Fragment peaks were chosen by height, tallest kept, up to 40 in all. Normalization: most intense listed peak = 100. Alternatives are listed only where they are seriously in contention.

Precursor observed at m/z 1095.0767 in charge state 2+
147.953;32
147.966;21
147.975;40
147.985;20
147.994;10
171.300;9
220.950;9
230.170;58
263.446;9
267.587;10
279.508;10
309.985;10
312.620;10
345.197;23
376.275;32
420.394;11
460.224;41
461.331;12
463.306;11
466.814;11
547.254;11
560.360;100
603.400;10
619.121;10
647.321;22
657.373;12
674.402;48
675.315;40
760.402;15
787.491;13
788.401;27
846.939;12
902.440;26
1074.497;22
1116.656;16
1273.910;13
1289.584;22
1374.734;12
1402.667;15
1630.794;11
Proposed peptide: [TMT6plex]-DDSQLNGDSGALLNPSK[TMT6plex]
Assignment confidence: 99%
Alternatives: none
Precursor error: +0.5 ppm | Cleavages seen: 13 of 16 | Measured neutral mass: 2188.139 Da
Matched peaks: y1 at 376.275; y2 at 463.306; y3 at 560.360; y4 at 674.402; y5 at 787.491; b1 at 345.197; b2 at 460.224; b3 at 547.254; b4 at 675.315; b5 at 788.401; b6 at 902.440; b8 at 1074.497; b11 at 1289.584; b12 at 1402.667; y4-NH3 at 657.373; a4 at 647.321; a5 at 760.402; whole tag at 230.170

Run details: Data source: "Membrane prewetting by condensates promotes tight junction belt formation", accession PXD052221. Organism of origin: Canis lupus familiaris. Sample details: strain: MDCK-II. Digested with trypsin. Data acquired on Orbitrap Fusion Lumos.